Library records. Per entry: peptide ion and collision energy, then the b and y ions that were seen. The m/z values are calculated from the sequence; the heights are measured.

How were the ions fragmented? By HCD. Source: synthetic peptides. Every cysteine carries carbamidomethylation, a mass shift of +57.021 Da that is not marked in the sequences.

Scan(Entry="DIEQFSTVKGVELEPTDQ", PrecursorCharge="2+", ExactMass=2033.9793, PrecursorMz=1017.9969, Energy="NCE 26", peak_mz=[147.076, 229.118, 262.103, 358.161, 363.151, 460.204, 486.219, 589.246, 633.288, 667.335, 702.330, 720.320, 723.877, 788.399, 821.368, 831.373, 920.436, 987.463, 1105.552, 1115.558, 1204.621, 1214.626, 1315.674, 1333.663, 1402.706, 1446.747, 1549.774, 1575.790], ab=[57, 26, 139, 34, 48, 999, 50, 78, 63, 11, 21, 18, 6, 6, 13, 20, 43, 10, 25, 47, 74, 18, 18, 36, 27, 24, 7, 76], annotation=["y1", "b2", "y2", "b3", "y3", "y4", "b4", "y5", "b5", "b12++", "y6", "b6", "b13++", "b14++", "b7", "y7", "b8", "y9", "b10", "y10", "b11", "y11", "y12", "b12", "y13", "b13", "y14", "b14"])

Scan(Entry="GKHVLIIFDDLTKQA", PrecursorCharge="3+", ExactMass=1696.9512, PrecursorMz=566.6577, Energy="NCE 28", peak_mz=[218.114, 324.713, 346.208, 381.255, 447.256, 454.789, 469.235, 512.303, 535.335, 560.340, 569.816, 626.358, 648.419, 675.367, 761.503, 790.394, 937.463], ab=[227, 362, 308, 626, 567, 402, 240, 422, 435, 390, 457, 230, 863, 604, 755, 999, 618], annotation=["y2", "b6++", "y3", "b7++", "y4", "b8++", "y8++", "b9++", "b5", "y5", "b10++", "b11++", "b6", "y6", "b7", "y7", "y8"])

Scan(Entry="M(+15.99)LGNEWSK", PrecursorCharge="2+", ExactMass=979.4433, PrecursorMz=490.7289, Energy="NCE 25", peak_mz=[147.113, 234.145, 261.127, 318.148, 420.224, 432.191, 549.267, 561.234, 663.310, 720.331, 833.415], ab=[79, 150, 216, 23, 78, 21, 39, 28, 70, 999, 186], annotation=["y1", "y2", "b2", "b3", "y3", "b4", "y4", "b5", "y5", "y6", "y7"])

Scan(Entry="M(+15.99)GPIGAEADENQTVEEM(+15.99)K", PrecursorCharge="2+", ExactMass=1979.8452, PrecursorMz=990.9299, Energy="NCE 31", peak_mz=[147.113, 205.064, 294.148, 302.117, 415.201, 423.191, 472.222, 543.260, 552.233, 651.302, 672.302, 743.339, 752.349, 840.375, 858.366, 880.408, 888.901, 987.409, 994.451, 1123.494, 1229.510, 1238.521, 1309.558, 1438.600, 1509.637, 1566.659, 1679.743, 1776.796], ab=[117, 476, 533, 693, 328, 263, 268, 325, 999, 383, 183, 115, 535, 71, 100, 157, 395, 66, 266, 306, 100, 365, 554, 508, 294, 970, 92, 65], annotation=["y1", "b2", "y2", "b3", "b4", "y3", "b5", "b6", "y4", "y5", "b7", "b8", "y6", "y15++", "b9", "y7", "y16++", "b10", "y8", "y9", "b12", "y10", "y11", "y12", "y13", "y14", "y15", "y16"])

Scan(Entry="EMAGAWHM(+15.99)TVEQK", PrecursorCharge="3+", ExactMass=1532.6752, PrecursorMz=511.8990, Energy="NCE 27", peak_mz=[147.113, 261.090, 275.171, 404.214, 444.716, 537.755, 573.274, 601.785, 604.330, 637.303, 702.824, 751.365, 888.424], ab=[77, 40, 68, 54, 156, 409, 217, 995, 16, 999, 39, 94, 81], annotation=["y1", "b2", "y2", "y3", "y7++", "y8++", "y9++", "y10++", "y5", "y11++", "y12++", "y6", "y7"])

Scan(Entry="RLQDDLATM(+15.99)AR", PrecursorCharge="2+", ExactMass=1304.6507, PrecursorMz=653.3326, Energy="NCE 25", peak_mz=[175.119, 246.156, 398.251, 513.278, 628.305, 678.360, 741.389, 793.387, 812.426, 913.474, 1060.509, 1131.546, 1149.557], ab=[167, 17, 62, 999, 977, 799, 37, 666, 106, 32, 63, 102, 72], annotation=["y1", "y2", "b3", "b4", "b5", "y6", "b6", "y7", "b7", "b8", "b9", "b10", "y10"])

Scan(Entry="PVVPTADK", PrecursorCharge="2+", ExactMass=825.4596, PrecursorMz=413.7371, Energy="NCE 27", peak_mz=[147.113, 197.128, 262.140, 296.197, 315.676, 333.177, 434.225, 531.277, 630.346, 729.414], ab=[151, 884, 67, 308, 20, 60, 41, 999, 905, 348], annotation=["y1", "b2", "y2", "b3", "y6++", "y3", "y4", "y5", "y6", "y7"])

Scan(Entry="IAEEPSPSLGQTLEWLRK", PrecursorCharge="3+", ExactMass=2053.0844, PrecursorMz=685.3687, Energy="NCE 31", peak_mz=[147.113, 185.128, 303.214, 314.171, 416.298, 443.214, 565.819, 602.377, 622.362, 665.878, 714.404, 731.420, 757.920, 806.446, 811.383, 844.504, 870.968, 924.467, 935.489, 945.552, 971.007, 1073.610, 1130.632, 1243.716, 1330.748, 1427.801, 1514.833, 1611.885], ab=[73, 410, 48, 188, 36, 58, 35, 110, 55, 73, 982, 96, 244, 999, 15, 74, 60, 19, 92, 125, 156, 47, 258, 71, 62, 113, 21, 16], annotation=["y1", "b2", "y2", "b3", "y3", "b4", "y9++", "y4", "y10++", "y11++", "y12++", "y5", "y13++", "y14++", "b8", "y6", "y15++", "b9", "y16++", "y7", "y17++", "y8", "y9", "y10", "y11", "y12", "y13", "y14"])

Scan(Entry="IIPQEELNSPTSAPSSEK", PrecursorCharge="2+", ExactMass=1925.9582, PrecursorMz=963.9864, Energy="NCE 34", peak_mz=[147.113, 227.175, 276.155, 363.187, 450.219, 452.225, 547.272, 618.309, 705.341, 710.372, 802.376, 806.389, 850.902, 903.442, 990.474, 1104.517, 1217.601, 1346.643, 1475.686, 1603.745, 1700.797], ab=[46, 45, 32, 98, 63, 8, 999, 189, 150, 23, 6, 56, 136, 520, 287, 265, 142, 105, 132, 15, 50], annotation=["y1", "b2", "y2", "y3", "y4", "y9++", "y5", "y6", "y7", "b6", "y15++", "y8", "y16++", "y9", "y10", "y11", "y12", "y13", "y14", "y15", "y16"])

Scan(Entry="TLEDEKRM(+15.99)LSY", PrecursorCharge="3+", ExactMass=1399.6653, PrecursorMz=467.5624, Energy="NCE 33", peak_mz=[182.081, 215.139, 269.113, 407.218, 471.739, 529.253, 593.774, 650.316, 685.334, 813.429, 942.471, 1057.498], ab=[734, 535, 419, 107, 421, 266, 999, 422, 105, 126, 96, 65], annotation=["y1", "b2", "y2", "y6++", "y7++", "y8++", "y9++", "y10++", "y5", "y6", "y7", "y8"])

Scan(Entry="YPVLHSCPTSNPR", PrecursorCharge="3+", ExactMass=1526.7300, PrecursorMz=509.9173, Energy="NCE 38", peak_mz=[175.119, 261.123, 272.172, 336.177, 360.192, 386.215, 473.247, 528.238, 574.294, 584.780, 634.314, 671.347, 682.841, 831.378, 918.410, 1055.469, 1168.553], ab=[254, 75, 604, 129, 49, 67, 402, 416, 308, 153, 70, 999, 69, 407, 801, 276, 93], annotation=["y1", "b2", "y2", "y6++", "b3", "y3", "y4", "y9++", "y5", "y10++", "y11++", "y6", "y12++", "y7", "y8", "y9", "y10"])